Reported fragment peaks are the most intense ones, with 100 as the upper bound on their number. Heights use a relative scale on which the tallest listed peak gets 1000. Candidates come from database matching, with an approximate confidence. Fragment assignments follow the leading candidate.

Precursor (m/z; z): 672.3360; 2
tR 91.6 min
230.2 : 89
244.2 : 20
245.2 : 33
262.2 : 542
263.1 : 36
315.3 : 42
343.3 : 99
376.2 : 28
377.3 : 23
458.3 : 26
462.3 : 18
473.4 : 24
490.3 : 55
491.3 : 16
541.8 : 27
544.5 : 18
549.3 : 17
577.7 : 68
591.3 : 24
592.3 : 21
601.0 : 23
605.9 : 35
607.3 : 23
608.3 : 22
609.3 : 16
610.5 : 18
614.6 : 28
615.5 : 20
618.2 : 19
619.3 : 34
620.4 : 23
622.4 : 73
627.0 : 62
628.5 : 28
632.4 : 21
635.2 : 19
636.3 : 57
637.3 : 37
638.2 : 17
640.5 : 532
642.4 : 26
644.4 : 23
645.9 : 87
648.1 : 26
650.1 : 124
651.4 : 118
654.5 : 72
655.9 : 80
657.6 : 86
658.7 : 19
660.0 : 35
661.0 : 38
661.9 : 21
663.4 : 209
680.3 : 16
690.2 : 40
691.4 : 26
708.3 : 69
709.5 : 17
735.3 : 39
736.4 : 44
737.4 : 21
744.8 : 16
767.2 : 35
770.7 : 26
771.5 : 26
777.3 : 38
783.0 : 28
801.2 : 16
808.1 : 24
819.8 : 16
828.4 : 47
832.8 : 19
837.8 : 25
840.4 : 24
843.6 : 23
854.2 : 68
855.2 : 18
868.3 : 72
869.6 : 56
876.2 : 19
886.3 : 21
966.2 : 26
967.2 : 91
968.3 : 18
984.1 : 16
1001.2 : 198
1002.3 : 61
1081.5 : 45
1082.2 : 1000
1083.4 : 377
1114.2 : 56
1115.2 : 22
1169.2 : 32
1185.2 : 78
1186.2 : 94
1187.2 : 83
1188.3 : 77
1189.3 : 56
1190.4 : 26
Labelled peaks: 262.2 y2, 636.3 y5, 767.2 y6, 854.2 y7, 1001.2 y8, 343.3 b1, 490.3 b2, 708.3 b4, 868.3 b5, 967.2 b6, 1082.2 b7, 690.2 b4-H2O, 663.4 prec-H2O 2+, 491.3 b2 M+1, 709.5 b4 M+1, 855.2 y7 M+1, 968.3 b6 M+1, 1002.3 y8 M+1
Top hit: (+229.16)-IFSMC(+57.02)VDSR [0.99]
Formula: C54[13C]4H95N14[15N]O17S2 | Calculated monoisotopic mass: 1342.6576 Da | Mass error: -0.1 ppm | Matched intensity: 41% | Bonds covered: 7 of 8 | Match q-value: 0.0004 | Protein match: VPS35 endosomal protein-sorting factor-like (VPS35L, Q7Z3J2) | Residues: 249-257 | Residues whose order the peaks leave open: S8-R9

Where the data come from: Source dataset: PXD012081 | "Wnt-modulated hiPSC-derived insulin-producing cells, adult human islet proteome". The sample is from Homo sapiens. Sample details: run type: fraction series; material: hiPSC-derived pancreatic endocrine cells and adult pancreatic islets (mixed in TMT pool); extract: basic pH reversed-phase peptide fraction. Protease for the digest: trypsin. MS instrument: Orbitrap Fusion | fragmentation: CID. MS2 resolution: low (0.5 m/z tolerance).